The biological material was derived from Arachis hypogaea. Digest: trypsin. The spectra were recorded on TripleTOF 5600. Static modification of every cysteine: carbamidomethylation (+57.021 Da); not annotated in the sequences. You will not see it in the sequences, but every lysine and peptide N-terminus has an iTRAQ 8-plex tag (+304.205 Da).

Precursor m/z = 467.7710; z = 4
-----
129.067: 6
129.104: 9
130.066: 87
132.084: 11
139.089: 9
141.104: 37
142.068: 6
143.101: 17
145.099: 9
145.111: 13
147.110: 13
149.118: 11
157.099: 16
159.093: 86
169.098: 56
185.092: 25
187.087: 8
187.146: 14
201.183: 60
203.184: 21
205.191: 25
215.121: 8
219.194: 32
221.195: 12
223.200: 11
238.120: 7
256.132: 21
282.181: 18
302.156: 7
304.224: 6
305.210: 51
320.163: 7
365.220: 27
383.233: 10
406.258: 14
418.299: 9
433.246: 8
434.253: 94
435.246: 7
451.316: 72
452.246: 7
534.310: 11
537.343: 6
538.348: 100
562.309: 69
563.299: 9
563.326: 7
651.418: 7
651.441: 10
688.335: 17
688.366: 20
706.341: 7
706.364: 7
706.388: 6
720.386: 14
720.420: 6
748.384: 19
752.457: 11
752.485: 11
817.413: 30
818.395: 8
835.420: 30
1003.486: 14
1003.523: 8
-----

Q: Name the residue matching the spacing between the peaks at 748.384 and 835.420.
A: A residue mass of 87.032, that of serine (S), matches the observed gap of 87.036.

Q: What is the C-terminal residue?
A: Lysine (K)

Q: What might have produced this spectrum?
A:
1. EQWSPALTISK | 99%

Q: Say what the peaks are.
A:
* 141.104 = PA-CO internal
* 159.093 = imm W
* 169.098 = PA internal
* 185.092 = SP internal
* 282.181 = PAL internal
* 305.210 = whole tag
* 406.258 = a1
* 434.253 = b1
* 451.316 = y1
* 534.310 = a2
* 538.348 = y2
* 562.309 = b2
* 651.441 = y3
* 720.386 = a3
* 748.384 = b3
* 752.485 = y4
* 817.413 = b4-H2O
* 818.395 = b4-NH3
* 835.420 = b4
* 1003.523 = b6